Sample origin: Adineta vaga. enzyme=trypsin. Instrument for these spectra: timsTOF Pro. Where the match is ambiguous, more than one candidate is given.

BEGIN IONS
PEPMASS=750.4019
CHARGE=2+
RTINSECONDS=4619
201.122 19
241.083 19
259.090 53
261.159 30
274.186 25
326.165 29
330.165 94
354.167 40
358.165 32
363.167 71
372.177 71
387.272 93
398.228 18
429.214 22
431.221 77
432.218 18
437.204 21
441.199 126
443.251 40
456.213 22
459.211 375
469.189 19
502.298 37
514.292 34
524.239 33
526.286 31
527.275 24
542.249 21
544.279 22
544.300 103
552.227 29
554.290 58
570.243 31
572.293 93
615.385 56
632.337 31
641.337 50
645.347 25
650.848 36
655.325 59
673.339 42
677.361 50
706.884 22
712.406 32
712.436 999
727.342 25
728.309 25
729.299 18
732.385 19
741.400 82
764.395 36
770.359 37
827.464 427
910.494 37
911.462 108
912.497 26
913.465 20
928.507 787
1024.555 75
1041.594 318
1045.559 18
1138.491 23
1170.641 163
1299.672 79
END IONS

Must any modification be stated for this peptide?
No modifications to list.

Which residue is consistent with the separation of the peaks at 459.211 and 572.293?
The gap is 113.082, which matches leucine or isoleucine (L/I), residue mass 113.084.

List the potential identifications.
SLEELTDPVEIVR
Probability: 0.99
Not ruled out: none

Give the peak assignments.
712.436 = y6, 928.507 = y8, 827.464 = y7, 459.211 = b4, 1041.594 = y9, 1170.641 = y10, 441.199 = b4-H2O, 544.300 = a5, 330.165 = b3, 387.272 = y3, 572.293 = b5, 741.400 = prec-H2O^2, 1299.672 = y11, 1024.555 = y9-NH3, 372.177 = int(LEE), 655.325 = b6-H2O, 554.290 = b5-H2O, 615.385 = y5, 259.090 = int(EE), 641.337 = y11-H2O^2, 673.339 = b6, 354.167 = int(LEE-H2O), 910.494 = y8-H2O, 770.359 = b7-H2O, 274.186 = y2, 645.347 = a6, 706.884 = y12^2, 201.122 = b2, 241.083 = int(EE-H2O)

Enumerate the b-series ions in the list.
b2, b3, b4, b5 and b6.

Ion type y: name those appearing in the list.
y2, y3, y5, y6, y7, y8, y9, y10, y11 and y12.

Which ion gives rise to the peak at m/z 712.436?
m/z 712.436 corresponds to y6, i.e. the last 6 residues (PVEIVR), charge 1+.